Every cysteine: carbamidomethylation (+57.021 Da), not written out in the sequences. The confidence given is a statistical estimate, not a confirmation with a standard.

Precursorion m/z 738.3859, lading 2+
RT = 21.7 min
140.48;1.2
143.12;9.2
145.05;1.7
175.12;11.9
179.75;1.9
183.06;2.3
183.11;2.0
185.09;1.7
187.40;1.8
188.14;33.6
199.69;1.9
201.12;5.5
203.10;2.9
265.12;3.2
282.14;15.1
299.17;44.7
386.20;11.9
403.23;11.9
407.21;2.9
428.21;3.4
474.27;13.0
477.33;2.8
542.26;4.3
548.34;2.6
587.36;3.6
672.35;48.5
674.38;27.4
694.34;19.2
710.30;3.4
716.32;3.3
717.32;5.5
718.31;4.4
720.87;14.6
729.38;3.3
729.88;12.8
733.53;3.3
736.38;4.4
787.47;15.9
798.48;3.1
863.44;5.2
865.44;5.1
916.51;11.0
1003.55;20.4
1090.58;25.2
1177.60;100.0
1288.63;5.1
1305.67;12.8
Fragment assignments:
175.12 y_1
403.23 y_3
474.27 y_4
587.36 y_5
674.38 y_6
787.47 y_7
916.51 y_8
1003.55 y_9
1090.58 y_10
1177.60 y_11
1305.67 y_12
299.17 b_2
386.20 b_3
1288.63 y_12-NH3
282.14 b_2-NH3
542.26 b_5-H2O
143.12 a_1
729.38 p-H2O 2+
729.88 p-NH3 2+
183.11 internal IS-H2O
201.12 internal IS
Putative IDs:
1. [+42.0106]-KQSSSEISLAVER	probable
2. K[+42.0106]QSSSEISLAVER	unlikely
Mods: acetylation on the N-terminus
Theoretical neutral mass: 1474.7627 Da
Mass error: -3.7 ppm
Bond coverage: 11 of 12
Organism: Homo sapiens
Stretches of unproven order: V11-E12

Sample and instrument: Organism of origin: Homo sapiens. Recorded for this sample: run type: fraction series; strain: Jurkat; material: cell lysate; extract: ubiquitinated peptides (COFRADIC enrichment); method: Q Exactive. Enzymatic digestion was performed using trypsin. Fragmentation used: HCD.